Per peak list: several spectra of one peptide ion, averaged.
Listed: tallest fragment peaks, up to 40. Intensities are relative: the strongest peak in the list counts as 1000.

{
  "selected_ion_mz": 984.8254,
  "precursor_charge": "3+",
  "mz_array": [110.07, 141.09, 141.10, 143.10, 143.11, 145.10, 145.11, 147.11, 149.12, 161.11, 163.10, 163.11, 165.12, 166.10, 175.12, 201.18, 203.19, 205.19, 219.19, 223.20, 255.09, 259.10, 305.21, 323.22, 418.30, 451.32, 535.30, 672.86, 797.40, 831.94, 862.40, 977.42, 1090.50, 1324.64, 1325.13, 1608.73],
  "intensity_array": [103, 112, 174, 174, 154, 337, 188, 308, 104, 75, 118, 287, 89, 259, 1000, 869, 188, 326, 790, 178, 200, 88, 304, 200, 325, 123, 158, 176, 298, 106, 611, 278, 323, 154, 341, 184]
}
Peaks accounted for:
175.12 y1 +R
862.40 y7
977.42 y8 +D
1090.50 y9 +L
1608.73 y14
535.30 b2 +(itraq8)-TE
797.40 b4 +FD
672.86 b6^2+ +K(itraq8)D
831.94 b9^2+ +NGF
305.21 tag ion
Proposed sequence: (itraq8)-TEFDK(itraq8)DNGFTVLDAC(cam)QVNDR
Assignment confidence: probable, 90%
Calculated monoisotopic mass: 2951.4545 Da
Matched intensity: 35%
Species: Escherichia coli
Residues the ladder does not order: T1-E2, F3-D4, K5-D6, N7-F9, T10-V11, A14-D19

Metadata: Species sampled: Escherichia coli. The technique used to fragment the peptides was HCD.